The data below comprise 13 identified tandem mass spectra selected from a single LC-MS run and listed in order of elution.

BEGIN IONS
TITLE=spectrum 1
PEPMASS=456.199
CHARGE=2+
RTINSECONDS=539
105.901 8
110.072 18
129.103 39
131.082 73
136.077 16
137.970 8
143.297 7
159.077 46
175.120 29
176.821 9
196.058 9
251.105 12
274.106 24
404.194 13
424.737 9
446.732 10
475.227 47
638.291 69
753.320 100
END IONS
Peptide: SADYANDR
P(correct): 99%
Cleavages seen: 5 of 7
Marked peaks:
ion	m/z
y6+	753.320
a2+	131.082
y5+	638.291
y4+	475.227
b2+	159.077
y1+	175.120
b3+	274.106
imm. Y	136.077
y3+	404.194

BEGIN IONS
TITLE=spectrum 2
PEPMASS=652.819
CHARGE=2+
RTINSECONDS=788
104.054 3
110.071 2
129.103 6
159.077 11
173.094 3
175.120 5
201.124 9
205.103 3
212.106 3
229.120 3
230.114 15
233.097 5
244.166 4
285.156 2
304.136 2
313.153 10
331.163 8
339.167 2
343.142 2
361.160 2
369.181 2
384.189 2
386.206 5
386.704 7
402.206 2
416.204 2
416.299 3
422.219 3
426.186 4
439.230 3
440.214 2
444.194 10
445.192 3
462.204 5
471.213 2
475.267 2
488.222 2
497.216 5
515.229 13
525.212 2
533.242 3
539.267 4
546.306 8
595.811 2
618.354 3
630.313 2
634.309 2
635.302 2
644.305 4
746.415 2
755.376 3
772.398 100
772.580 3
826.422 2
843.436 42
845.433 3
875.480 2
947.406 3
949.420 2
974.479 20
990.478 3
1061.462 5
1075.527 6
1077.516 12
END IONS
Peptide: TGATMAPEAATQR
P(correct): 99%
Cleavages seen: 8 of 12
Marked peaks:
ion	m/z
y7+	772.398
y8+	843.436
y9+	974.479
b3+	230.114
b6-H2O+	515.229
b2+	159.077
b5-H2O+	444.194
b4-H2O+	313.153
y5+	546.306
b4+	331.163
y7++	386.704
y10+	1075.527
b5+	462.204
internal TM	233.097
y1+	175.120
p-NH3++	644.305
b3-H2O+	212.106
imm. M	104.054
y8++	422.219
internal AT	173.094
y7-NH3+	755.376
internal TM-CO	205.103
b6+	533.242
internal ATM	304.136
y4+	475.267
internal APEA	369.181

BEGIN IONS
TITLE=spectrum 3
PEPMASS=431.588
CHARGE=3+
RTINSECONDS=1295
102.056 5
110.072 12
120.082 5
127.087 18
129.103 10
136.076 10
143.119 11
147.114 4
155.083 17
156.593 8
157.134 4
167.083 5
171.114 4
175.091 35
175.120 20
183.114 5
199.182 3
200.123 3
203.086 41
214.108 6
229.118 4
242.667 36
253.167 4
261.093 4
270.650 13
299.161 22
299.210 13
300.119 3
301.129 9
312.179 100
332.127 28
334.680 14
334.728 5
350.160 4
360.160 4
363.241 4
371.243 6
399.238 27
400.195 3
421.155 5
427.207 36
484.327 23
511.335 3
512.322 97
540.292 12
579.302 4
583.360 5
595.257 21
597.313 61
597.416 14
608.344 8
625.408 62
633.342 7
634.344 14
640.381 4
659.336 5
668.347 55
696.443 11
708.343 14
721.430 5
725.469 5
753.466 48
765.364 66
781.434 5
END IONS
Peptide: LREILAGLDHR
P(correct): 99%
Cleavages seen: 8 of 10
Marked peaks:
ion	m/z
y2+	312.179
b4+	512.322
b5+	625.408
y5+	597.313
y6+	668.347
b7+	753.466
y3+	427.207
b3+	399.238
a4+	484.327
y5++	299.161
y1+	175.120
b2-NH3++	127.087
y6++	334.680
a5+	597.416
y4++	270.650
y4+	540.292
imm. H	110.072
b6+	696.443
internal GL-CO	143.119
y2++	156.593
y3++	214.108
a3+	371.243
y7+	781.434
imm. E	102.056
a7+	725.469
y5-H2O+	579.302
internal GL	171.114
b2-NH3+	253.167
internal LD	229.118
b3++	200.123

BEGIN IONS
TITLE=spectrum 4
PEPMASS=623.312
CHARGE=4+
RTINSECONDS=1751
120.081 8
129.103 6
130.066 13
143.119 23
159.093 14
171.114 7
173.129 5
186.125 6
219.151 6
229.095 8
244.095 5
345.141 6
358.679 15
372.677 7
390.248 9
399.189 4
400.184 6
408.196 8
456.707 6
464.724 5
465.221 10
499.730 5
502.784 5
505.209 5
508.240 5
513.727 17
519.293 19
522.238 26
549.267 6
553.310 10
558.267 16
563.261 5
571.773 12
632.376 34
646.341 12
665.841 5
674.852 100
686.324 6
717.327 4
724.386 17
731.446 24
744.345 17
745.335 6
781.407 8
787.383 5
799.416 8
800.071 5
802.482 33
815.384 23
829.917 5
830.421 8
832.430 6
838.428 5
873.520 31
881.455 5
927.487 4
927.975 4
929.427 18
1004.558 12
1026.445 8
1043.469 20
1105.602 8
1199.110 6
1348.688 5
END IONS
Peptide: TGRNEWANNVGGETMAAVIESRK
P(correct): 99%
Cleavages seen: 15 of 22
Marked peaks:
ion	m/z
y13++	674.852
y5+	632.376
y7+	802.482
y8+	873.520
b9++	522.238
y6+	731.446
internal AV-CO	143.119
b7+	815.384
b9+	1043.469
y4+	519.293
b8+	929.427
b6+	744.345
b9-NH3++	513.727
y14++	724.386
b5+	558.267
imm. W	159.093
y12++	646.341
y9+	1004.558
b10++	571.773
y10++	553.310
b8++	465.221
y3+	390.248
b7++	408.196
y15++	781.407
y10+	1105.602
y16-NH3++ 13C	830.421
internal NN	229.095
b9-NH3+	1026.445
internal AV	171.114
b6++	372.677
internal GGET	345.141
y1-H2O+	129.103
b8-NH3++	456.707
y16-NH3++	829.917
y13-H2O++	665.841
y9++	502.784
y13+	1348.688
y16++	838.428
internal NE	244.095
b10-NH3++	563.261
b7-H2O++	399.189

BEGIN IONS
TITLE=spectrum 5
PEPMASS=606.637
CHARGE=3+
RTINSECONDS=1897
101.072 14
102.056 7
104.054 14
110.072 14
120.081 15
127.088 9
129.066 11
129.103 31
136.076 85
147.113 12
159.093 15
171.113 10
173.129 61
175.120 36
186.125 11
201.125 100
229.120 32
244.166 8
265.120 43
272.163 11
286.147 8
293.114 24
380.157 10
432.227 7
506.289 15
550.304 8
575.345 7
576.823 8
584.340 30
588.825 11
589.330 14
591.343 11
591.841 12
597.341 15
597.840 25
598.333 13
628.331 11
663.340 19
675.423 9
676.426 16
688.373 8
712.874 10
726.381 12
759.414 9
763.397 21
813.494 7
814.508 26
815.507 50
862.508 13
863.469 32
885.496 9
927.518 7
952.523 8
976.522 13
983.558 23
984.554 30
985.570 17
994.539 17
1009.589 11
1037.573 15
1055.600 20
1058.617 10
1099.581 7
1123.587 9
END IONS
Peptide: YETVAMFLHAEHLEK
P(correct): 99%
Cleavages seen: 8 of 14
Marked peaks:
ion	m/z
imm. Y	136.076
a2+	265.120
y1-H2O+	129.103
b2+	293.114
y13++	763.397
y11++	663.340
imm. F	120.081
imm. M	104.054
imm. H	110.072
y8+	976.522
y6+	726.381
y1+	147.113
internal TVA	272.163
y12++	712.874
y9+	1123.587
y7++	432.227
imm. E	102.056

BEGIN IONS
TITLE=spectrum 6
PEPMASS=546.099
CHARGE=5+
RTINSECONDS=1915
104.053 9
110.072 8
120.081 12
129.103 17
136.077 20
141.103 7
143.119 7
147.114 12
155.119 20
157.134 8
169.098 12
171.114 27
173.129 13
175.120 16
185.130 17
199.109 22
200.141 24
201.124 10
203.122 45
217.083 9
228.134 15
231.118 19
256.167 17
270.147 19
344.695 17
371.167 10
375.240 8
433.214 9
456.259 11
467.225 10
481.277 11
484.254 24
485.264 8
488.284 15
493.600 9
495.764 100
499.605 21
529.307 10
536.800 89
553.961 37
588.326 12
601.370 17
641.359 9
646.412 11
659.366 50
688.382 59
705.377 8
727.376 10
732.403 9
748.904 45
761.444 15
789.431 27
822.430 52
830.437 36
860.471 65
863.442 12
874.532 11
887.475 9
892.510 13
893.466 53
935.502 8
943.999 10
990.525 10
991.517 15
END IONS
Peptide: AGQNIVSGLNLYGGTHTLFEHTLKR
P(correct): 90%
Cleavages seen: 8 of 24
Marked peaks:
ion	m/z
y13++	748.904
y14+++	553.961
y14++	830.437
b5+	484.254
y3-NH3++	200.141
y13+++	499.605
imm. Y	136.077
y1+	175.120
imm. F	120.081
a5+	456.259
b4+	371.167
b8+	727.376
y16++	943.999
b5-NH3+	467.225
y10++	641.359
imm. H	110.072
Likely interfering peptide: VMAGMLAELR (2+), giving b2+ 231.118, y4+ 488.284, y5+ 601.370, y7+ 789.431, y8+ 860.471

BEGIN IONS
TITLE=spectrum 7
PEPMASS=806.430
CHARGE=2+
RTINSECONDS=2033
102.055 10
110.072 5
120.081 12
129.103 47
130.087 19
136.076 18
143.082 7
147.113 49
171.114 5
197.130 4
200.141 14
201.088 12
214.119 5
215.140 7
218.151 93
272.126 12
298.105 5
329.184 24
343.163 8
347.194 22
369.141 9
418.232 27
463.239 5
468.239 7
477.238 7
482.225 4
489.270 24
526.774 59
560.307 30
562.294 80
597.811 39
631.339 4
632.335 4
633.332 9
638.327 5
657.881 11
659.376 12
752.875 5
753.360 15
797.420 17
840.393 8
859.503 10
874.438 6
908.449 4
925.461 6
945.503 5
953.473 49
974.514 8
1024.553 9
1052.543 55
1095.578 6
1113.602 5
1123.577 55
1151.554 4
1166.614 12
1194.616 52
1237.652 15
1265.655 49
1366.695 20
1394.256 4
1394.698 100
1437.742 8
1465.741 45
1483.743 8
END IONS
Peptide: [-17.0265]-QGEALRDSIVAAAEAK
P(correct): 99%
Cleavages seen: 13 of 15
Marked peaks:
ion	m/z
b14+	1394.698
y2+	218.151
b11++	562.294
b10++	526.774
b11+	1123.577
b10+	1052.543
b12+	1194.616
b9+	953.473
b13+	1265.655
y1+	147.113
y1-H2O+	129.103
b15+	1465.741
b12++	597.811
y6+	560.307
y4+	418.232
y5+	489.270
y3-H2O+	329.184
y3+	347.194
a14+	1366.695
y1-NH3+	130.087
p-H2O++	797.420
a13+	1237.652
b7+	753.360
y2-H2O+	200.141
internal EA	201.088
a12+	1166.614
y7+	659.376
internal AAE	272.126
y13++	657.881
imm. E	102.055
b13++	633.332
a10+	1024.553
b4+	369.141
a15+	1437.742
y10+	974.514
internal AAAE	343.163
b8+	840.393
b9++	477.238
internal AA	143.082
b9-H2O++	468.239
a11+	1095.578
b6+	638.327
y11-NH3+	1113.602
b3+	298.105
internal AAA	214.119
internal VA	171.114
b5+	482.225

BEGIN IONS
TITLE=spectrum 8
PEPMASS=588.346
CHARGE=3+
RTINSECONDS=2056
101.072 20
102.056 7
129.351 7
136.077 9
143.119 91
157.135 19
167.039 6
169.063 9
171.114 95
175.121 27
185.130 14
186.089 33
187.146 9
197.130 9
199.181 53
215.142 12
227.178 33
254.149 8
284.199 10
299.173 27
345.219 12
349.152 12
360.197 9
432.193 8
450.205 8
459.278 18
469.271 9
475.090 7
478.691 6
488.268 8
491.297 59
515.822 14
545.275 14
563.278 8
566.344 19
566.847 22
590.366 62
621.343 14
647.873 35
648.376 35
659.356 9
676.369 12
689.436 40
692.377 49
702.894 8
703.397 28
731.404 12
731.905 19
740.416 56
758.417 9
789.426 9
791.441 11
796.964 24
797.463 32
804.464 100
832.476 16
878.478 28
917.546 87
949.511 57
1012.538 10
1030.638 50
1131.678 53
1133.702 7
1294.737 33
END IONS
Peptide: VALGQYTLLDVVSTKR
P(correct): 99%
Cleavages seen: 12 of 15
Marked peaks:
ion	m/z
y7+	804.464
b2+	171.114
a2+	143.119
y8+	917.546
y5+	590.366
y4+	491.297
y13++	740.416
y10+	1131.678
internal LL-CO	199.181
y9+	1030.638
y6+	689.436
y11++ 13C	648.376
y11++	647.873
internal LL	227.178
internal GQ	186.089
y11+	1294.737
y14++ 13C	797.463
y12-NH3++	703.397
y1+	175.121
internal LGQ	299.173
y14++	796.964
y10++ 13C	566.847
imm. Q	101.072
y10++	566.344
y13-NH3++	731.905
internal AL-CO	157.135
y8++	459.278
y15++	832.476
y9++	515.822
internal AL	185.130
y6++	345.219
internal GQY	349.152
internal TL	215.142
y13-H2O++	731.404
b3+	284.199
internal TL-CO	187.146
imm. Y	136.077
internal TL-H2O	197.130
y12-H2O++	702.894

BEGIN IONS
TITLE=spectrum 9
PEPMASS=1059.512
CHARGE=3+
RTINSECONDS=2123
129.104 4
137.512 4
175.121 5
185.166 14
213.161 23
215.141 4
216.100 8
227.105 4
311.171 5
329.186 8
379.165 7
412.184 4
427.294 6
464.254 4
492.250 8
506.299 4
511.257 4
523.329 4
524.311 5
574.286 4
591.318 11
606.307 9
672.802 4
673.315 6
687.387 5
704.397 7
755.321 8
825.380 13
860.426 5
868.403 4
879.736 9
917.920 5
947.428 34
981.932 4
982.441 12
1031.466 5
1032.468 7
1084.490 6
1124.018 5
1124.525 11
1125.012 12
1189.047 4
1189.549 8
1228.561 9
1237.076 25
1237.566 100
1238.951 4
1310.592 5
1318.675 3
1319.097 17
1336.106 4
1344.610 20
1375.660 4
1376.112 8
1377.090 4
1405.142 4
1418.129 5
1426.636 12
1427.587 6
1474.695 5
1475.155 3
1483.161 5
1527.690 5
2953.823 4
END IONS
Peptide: LVITNYPEGQVEDINFPYHPEDTAMGAR
P(correct): 90%
Cleavages seen: 11 of 27
Marked peaks:
ion	m/z
y9+	947.428
y22++	1237.076
b2+	213.161
y12+	1344.610
a2+	185.166
y20++ 13C	1124.525
y22-NH3++	1228.561
y6+	606.307
internal ITN	329.186
internal ITNY	492.250
internal TNY	379.165
b6+	704.397
b4+	427.294
y10+	1084.490
y20++	1124.018
internal ITN-H2O	311.171
y18++	1031.466
b5-NH3+	524.311
y1+	175.121
b5-H2O+	523.329
y12++	672.802
internal PEGQ	412.184
y17++	981.932
internal PEGQV	511.257

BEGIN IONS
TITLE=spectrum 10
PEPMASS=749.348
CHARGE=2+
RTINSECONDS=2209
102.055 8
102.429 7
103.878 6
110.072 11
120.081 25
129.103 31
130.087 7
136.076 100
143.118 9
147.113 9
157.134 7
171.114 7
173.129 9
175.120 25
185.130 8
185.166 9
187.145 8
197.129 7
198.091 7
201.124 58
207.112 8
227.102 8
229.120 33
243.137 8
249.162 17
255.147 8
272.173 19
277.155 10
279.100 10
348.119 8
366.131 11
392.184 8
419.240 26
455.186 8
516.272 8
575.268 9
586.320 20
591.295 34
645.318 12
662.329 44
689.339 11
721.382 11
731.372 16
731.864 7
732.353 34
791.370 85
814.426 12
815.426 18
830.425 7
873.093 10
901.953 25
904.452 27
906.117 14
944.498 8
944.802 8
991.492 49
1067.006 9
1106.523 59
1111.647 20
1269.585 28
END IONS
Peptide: DLYDSIEAGDFPR
P(correct): 99%
Cleavages seen: 10 of 12
Marked peaks:
ion	m/z
imm. Y	136.076
y7+	791.370
y10+	1106.523
a2+	201.124
y9+	991.492
y6+	662.329
y5+	591.295
b2+	229.120
y11+	1269.585
y8+	904.452
y3+	419.240
imm. F	120.081
y1+	175.120
y2+	272.173
internal LY-CO	249.162
internal YDS	366.131
internal YD	279.100
internal LY	277.155
y2-NH3+	255.147
internal YDS-H2O	348.119
b3+	392.184
internal IE	243.137
imm. E	102.055

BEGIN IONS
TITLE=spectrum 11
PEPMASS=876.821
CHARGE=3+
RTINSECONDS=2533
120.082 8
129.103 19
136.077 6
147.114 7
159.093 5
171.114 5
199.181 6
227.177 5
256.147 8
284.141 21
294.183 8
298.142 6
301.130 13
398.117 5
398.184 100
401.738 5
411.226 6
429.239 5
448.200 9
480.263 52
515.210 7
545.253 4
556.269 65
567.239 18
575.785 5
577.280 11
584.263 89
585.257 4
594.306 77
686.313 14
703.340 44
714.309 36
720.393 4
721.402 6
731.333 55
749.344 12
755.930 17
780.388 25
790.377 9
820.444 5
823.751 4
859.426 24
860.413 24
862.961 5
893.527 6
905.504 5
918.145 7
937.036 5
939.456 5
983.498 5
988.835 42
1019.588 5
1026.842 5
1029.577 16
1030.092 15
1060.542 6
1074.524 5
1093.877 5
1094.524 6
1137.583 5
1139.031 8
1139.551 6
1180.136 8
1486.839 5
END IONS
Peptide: IGVSDVWSGLKPQDKLAILADFQK
P(correct): 90%
Cleavages seen: 7 of 23
Marked peaks:
ion	m/z
y1-H2O+	129.103
y18++	1029.577
y21++	1180.136
imm. F	120.082
y1+	147.114
y6+	721.402
b2+	171.114
y13+	1486.839
y8+	905.504
imm. W	159.093

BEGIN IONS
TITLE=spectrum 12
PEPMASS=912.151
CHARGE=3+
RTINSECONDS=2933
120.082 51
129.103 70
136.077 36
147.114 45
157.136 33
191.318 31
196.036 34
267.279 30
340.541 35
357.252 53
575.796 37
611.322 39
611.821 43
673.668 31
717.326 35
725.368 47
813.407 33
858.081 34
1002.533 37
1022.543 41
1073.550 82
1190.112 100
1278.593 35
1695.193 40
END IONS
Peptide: KGVAENLFYQAVEVLAEKSGEDPLK
P(correct): 90%
Cleavages seen: 8 of 24
Marked peaks:
ion	m/z
y21++	1190.112
y10+	1073.550
y1-H2O+	129.103
y3+	357.252
imm. F	120.082
b13++	725.368
y1+	147.114
b11++ 13C	611.821
b9+	1022.543
b11++	611.322
b10++	575.796
imm. Y	136.077

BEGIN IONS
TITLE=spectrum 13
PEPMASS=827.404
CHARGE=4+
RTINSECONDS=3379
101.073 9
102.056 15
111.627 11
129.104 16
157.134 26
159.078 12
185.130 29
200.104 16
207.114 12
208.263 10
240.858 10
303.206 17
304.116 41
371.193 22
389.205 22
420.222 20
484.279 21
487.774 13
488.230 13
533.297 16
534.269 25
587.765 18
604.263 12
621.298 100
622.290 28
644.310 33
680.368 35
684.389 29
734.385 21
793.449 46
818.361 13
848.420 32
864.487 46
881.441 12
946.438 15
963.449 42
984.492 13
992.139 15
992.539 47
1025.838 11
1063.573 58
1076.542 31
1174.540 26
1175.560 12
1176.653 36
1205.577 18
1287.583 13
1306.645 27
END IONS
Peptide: ALADISLIAEETAQGMADAETELDNLSNSASR
P(correct): 90%
Cleavages seen: 13 of 31
Marked peaks:
ion	m/z
y6+	621.298
y9+	963.449
y8+	848.420
y10+	1076.542
b7+	684.389
b2+	185.130
y12+	1306.645
a2+	157.134
y5+	534.269
b4+	371.193
b5+	484.279
y7+	734.385
y4+	420.222
y11+	1205.577
internal AQ	200.104
imm. E	102.056
y9-NH3+	946.438
y6-NH3+	604.263
internal SA	159.078
imm. Q	101.073
Likely interfering peptide: TSDIAGDGTTTATILAQAIFTEGVK (3+), giving y3+ 303.206, b3+ 304.116, y5+ 533.297, y6+ 680.368, y7+ 793.449, b9+ 818.361, y8+ 864.487

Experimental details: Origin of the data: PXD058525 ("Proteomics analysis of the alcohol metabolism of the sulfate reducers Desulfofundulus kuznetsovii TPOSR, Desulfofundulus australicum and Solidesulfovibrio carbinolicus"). Label-free proteomics of sulfate-reducing bacteria grown on different alcohols as electron donors, with lactate as a non-alcohol control, to identify the alcohol dehydrogenases and aldehyde oxidoreductases used. Desulfofundulus kuznetsovii TPOSR was grown on methanol, ethanol, propanediols, butanol, pentanol and heptanol, with and without cobalt and vitamin B12. Desulfofundulus australicum and Solidesulfovibrio carbinolicus were grown on methanol, ethanol and lactate, in biological triplicates. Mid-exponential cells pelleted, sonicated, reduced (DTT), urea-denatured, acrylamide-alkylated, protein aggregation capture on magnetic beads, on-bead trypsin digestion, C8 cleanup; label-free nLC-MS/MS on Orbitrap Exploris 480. The sample: material: cells; genotype: wild type; treatment: electron donor: methanol; dose: 20 mM; medium: sulfate basal medium with cobalt and vitamin B12; time: mid-exponential phase. Enzyme: trypsin. Fragmentation by HCD; spectra measured on Orbitrap Exploris 480.